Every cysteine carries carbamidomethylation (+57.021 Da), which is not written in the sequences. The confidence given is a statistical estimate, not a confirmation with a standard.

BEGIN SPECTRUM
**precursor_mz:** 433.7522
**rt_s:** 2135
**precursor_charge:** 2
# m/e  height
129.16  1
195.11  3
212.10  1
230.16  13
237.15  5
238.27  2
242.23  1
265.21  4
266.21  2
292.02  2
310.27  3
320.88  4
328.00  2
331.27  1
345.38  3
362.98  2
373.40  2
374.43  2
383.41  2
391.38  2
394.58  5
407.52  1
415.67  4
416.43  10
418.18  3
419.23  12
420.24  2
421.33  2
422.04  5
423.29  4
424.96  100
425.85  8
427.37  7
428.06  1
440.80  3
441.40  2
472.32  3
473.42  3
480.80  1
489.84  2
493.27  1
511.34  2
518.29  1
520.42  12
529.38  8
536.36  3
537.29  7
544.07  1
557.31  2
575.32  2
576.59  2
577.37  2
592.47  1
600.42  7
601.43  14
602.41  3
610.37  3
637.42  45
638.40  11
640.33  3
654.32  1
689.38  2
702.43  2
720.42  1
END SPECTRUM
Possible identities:
1. TQTLIYK	99%
Error: -1.2 ppm
Share of listed intensity explained: 51%
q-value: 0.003
Source protein: BtpA family membrane complex biogenesis protein (A0A8W8JV69)
Protein positions: 10-16
Species: Magallana gigas
Residues whose order the peaks leave open: T1-Q2, Y6-K7
Peak identities: 230.16 = b2, 310.27 = y2, 424.96 = prec-H2O 2+, 427.37 = b4-NH3, 529.38 = a5, 536.36 = y4, 557.31 = b5, 637.42 = y5, 638.40 = y5 isotope

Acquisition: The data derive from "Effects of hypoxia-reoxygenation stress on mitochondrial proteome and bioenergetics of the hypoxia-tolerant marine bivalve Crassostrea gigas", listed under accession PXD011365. The specimen is from Magallana gigas. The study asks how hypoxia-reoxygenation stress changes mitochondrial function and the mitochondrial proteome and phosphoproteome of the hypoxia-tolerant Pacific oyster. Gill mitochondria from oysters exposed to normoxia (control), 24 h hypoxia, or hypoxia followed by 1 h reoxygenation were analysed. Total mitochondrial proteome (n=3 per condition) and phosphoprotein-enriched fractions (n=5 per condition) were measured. The sample: material: gill mitochondria; extract: phosphoprotein-enriched mitochondrial proteins. The proteins had been digested by trypsin. Fragmentation | CID. Expect fragment mass errors of up to 0.5 m/z.